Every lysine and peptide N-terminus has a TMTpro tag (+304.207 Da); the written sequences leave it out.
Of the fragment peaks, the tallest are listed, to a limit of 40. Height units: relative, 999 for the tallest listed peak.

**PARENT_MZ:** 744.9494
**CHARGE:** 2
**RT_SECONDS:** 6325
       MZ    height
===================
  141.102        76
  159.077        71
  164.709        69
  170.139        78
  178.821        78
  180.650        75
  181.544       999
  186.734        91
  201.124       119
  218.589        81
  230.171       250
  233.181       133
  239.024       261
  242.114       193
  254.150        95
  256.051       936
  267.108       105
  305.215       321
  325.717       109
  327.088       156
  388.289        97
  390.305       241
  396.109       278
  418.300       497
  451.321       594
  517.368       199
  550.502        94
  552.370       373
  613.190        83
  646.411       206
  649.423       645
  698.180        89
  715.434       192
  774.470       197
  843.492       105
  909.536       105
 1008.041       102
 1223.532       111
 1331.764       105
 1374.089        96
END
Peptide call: LVEQYTK
Reliability: secure
Modified residues: only the fixed ones; Molecular formula: C56[13C]14H115N11[15N]4O19; Monoisotopic mass: 1487.8845 Da; Bond coverage: 6 of 6; Observed mass: 1487.884 Da
Identified fragments: 305.215 -> whole tag, 390.305 -> a1, 418.300 -> b1, 451.321 -> y1, 517.368 -> b2, 552.370 -> y2, 646.411 -> b3, 715.434 -> y3, 774.470 -> b4, 843.492 -> y4

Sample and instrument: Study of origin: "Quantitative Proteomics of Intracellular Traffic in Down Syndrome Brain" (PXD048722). The sample comes from Mus musculus. Conditions of this sample: strain: Ts65Dn x B6C3F1 offspring; material: cerebral cortex synaptic fraction; extract: Triton-insoluble synaptic fraction. Digestion enzyme: trypsin. The experiment used Orbitrap Fusion as its mass spectrometer.